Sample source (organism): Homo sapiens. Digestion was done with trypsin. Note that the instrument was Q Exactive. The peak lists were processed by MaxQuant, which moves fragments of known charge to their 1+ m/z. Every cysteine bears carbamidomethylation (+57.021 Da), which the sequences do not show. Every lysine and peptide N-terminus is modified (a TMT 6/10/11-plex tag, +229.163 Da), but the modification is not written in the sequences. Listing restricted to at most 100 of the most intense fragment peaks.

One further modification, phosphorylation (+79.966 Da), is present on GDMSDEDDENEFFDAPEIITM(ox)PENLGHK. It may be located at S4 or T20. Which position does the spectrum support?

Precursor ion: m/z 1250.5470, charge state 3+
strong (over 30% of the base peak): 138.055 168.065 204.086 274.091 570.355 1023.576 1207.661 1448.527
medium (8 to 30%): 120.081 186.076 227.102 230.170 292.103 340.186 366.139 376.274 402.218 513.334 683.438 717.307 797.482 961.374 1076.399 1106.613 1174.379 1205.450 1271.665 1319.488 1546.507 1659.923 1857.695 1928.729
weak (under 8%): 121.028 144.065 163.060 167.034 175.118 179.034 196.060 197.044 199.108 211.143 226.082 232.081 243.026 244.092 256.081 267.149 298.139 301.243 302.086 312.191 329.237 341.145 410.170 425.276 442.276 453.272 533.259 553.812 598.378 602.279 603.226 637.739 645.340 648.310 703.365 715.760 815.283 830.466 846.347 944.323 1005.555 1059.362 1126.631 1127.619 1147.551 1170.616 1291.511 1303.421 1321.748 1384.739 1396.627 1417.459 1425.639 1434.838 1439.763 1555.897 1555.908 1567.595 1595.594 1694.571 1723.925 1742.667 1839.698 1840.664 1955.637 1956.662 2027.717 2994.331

The modification sits at S4, so the peptide is GDMS(ph)DEDDENEFFDAPEIITM(ox)PENLGHK. Compatible with b8 at 1174.379, y9 at 1271.665 and b11 at 1546.507: S4. Not compatible: T20.

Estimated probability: 0.99
Peak annotations: 376.274 [y1], 513.334 [y2], 570.355 [y3], 683.438 [y4], 797.482 [y5], 1023.576 [y7], 1170.616 [y8], 1271.665 [y9], 1384.739 [y10], 1723.925 [y13], 402.218 [b2], 533.259 [b3], 815.283 [b5], 944.323 [b6], 1059.362 [b7], 1174.379 [b8], 1303.421 [b9], 1417.459 [b10], 1546.507 [b11], 1106.613 [y8-64], 1207.661 [y9-64], 1659.923 [y13-64], 602.279 [b4-98], 717.307 [b5-98], 846.347 [b6-98], 961.374 [b7-98], 1076.399 [b8-98], 1205.450 [b9-98], 1319.488 [b10-98], 1448.527 [b11-98], 1595.594 [b12-98], 1742.667 [b13-98], 1857.695 [b14-98], 1928.729 [b15-98], 199.108 [internal PE-28], 226.082 [internal EN-18], 227.102 [internal PE], 244.092 [internal EN], 298.139 [internal APE], 340.186 [internal PEI], 341.145 [internal PEN], 410.170 [internal FFD], 453.272 [internal PEII], 648.310 [internal PENLGH], 120.081 [imm(F)], 230.170 [intact tag]